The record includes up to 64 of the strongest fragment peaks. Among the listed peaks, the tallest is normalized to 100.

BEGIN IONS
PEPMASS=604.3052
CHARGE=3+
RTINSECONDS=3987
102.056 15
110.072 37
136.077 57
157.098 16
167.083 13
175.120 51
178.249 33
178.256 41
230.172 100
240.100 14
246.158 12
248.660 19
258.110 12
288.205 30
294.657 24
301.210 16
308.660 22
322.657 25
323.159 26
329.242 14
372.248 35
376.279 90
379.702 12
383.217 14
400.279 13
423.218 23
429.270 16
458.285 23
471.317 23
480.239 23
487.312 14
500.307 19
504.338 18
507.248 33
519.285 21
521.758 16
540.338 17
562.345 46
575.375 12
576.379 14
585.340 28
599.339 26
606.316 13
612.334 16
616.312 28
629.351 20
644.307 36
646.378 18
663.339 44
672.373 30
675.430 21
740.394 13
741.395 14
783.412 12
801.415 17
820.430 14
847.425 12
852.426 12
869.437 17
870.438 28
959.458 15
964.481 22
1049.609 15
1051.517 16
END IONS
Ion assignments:
  230.172 whole tag
  136.077 immonium Y
  175.120 y1
  663.339 b5
  372.248 b2
  672.373 y6
  288.205 y2
  585.340 y5
  599.339 b5-CH4SO
  964.481 y8
  519.285 b3
  801.415 y7
  301.210 b1
  1051.517 y9
  102.056 immonium E
  606.316 b4
  847.425 b7
  783.412 y7-H2O
Matches: {"[+229.1629]-AAM[+15.9949]SGPSYESPAEIR": 0.99}
Mods: a TMT 6/10/11-plex tag on the N-terminus and oxidation on M3; Calculated monoisotopic mass: 1809.8770 Da; Bonds covered: 12 of 14; Source protein: Purine nucleoside phosphorylase (Dhaf_3448, B8FPN4); Location: 189-203; Neutral mass: 1809.894 Da; Specificity: one end was not made by the enzyme; Stretches of unproven order: P11-E13

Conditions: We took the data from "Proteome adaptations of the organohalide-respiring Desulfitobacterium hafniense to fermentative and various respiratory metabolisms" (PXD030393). Organism(s): Desulfitobacterium hafniense DCB-2. The sample: strain: DCB-2; material: cells; extract: OFF-Gel peptide fraction; fraction: 02. Proteins were digested with trypsin. Mass spectrometer: Orbitrap Fusion Lumos. Fragmentation method: HCD.